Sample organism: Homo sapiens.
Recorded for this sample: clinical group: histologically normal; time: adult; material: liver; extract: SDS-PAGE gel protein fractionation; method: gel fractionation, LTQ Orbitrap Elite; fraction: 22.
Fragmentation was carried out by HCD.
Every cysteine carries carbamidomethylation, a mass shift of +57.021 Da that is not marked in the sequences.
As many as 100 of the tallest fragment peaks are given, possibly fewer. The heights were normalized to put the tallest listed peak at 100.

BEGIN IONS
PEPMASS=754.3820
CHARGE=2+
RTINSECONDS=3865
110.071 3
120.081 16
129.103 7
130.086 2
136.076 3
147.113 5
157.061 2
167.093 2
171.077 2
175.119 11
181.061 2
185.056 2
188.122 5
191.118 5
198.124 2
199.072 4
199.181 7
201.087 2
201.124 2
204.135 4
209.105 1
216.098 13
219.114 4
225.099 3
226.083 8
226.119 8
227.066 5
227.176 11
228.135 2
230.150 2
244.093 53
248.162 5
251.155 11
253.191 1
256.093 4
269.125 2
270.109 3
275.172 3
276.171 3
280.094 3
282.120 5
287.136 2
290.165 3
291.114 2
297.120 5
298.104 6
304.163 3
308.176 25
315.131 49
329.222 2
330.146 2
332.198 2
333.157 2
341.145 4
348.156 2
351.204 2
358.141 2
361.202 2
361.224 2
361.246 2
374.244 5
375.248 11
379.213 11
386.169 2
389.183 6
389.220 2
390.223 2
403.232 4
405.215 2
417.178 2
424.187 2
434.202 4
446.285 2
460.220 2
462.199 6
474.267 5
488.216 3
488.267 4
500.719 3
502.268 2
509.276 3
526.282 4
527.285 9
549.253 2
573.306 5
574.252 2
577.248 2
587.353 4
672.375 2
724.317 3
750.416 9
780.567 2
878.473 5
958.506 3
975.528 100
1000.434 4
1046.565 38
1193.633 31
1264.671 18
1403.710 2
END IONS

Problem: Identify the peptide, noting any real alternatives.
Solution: NEAFAPQYLAVER
Probability correct: 0.99
Competing matches: none

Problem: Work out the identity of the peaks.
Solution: 975.528 is y8; 244.093 is b2; 315.131 is b3; 1046.565 is y9; 1193.633 is y10; 1264.671 is y11; 120.081 is imm(F); 216.098 is a2; 175.119 is y1; 750.416 is y6; 226.083 is b2-H2O; 226.119 is int. PQ; 462.199 is b4; 298.104 is b3-NH3; 389.183 is int. PQY; 474.267 is y4; 227.066 is b2-NH3; 191.118 is int. AF-CO; 573.306 is int. PQYLA; 878.473 is y7; 297.120 is b3-H2O; 219.114 is int. AF; 488.267 is y8 2+; 587.353 is y5; 403.232 is y3; 434.202 is a4; 304.163 is y2; 136.076 is imm(Y); 958.506 is y8-NH3; 287.136 is a3; 201.087 is int. EA; 348.156 is int. EAF; 405.215 is int. QYL; 460.220 is int. APQY; 198.124 is int. PQ-CO; 502.268 is int. PQYL; 330.146 is int. EAF-H2O; 672.375 is int. PQYLAV